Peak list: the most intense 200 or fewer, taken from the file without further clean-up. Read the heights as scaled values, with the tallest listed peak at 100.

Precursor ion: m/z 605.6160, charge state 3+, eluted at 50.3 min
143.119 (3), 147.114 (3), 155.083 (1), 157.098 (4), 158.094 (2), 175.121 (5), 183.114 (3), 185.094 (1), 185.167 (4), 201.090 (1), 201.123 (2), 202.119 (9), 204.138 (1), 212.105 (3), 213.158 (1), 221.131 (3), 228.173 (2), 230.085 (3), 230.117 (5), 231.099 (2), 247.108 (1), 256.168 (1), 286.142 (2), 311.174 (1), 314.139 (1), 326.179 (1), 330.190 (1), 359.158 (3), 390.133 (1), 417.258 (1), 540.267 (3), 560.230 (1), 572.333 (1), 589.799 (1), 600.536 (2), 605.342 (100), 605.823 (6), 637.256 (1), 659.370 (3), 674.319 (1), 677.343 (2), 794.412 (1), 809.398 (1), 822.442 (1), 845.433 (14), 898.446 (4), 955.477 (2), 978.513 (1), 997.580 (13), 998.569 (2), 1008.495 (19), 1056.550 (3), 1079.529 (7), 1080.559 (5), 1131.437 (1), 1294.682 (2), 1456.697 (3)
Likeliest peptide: (cam)-TAEYDVAYGESHLFR
Probability correct: 75%
Alternatives: other (25%)
Measured neutral mass: 1813.826 Da
Peak labels: y8 (1008.495) | y7 (845.433) | a2 (202.119) | y9 (1079.529) | y1 (175.121) | b2 (230.117) | y5 (659.370) | b2-H2O (212.105) | y12 (1456.697) | b3 (359.158) | y9++ (540.267) | y1-NH3 (158.094) | int. DVA (286.142) | y10++ (589.799) | b5 (637.256) | y4 (572.333) | int. AE (201.090) | y5++ (330.190)

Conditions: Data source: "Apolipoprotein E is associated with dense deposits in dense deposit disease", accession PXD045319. This sample is of Homo sapiens origin. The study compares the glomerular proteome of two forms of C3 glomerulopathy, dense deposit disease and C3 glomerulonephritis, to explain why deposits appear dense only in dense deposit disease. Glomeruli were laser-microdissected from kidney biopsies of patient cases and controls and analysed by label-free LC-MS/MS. Proteins were cut into peptides with trypsin.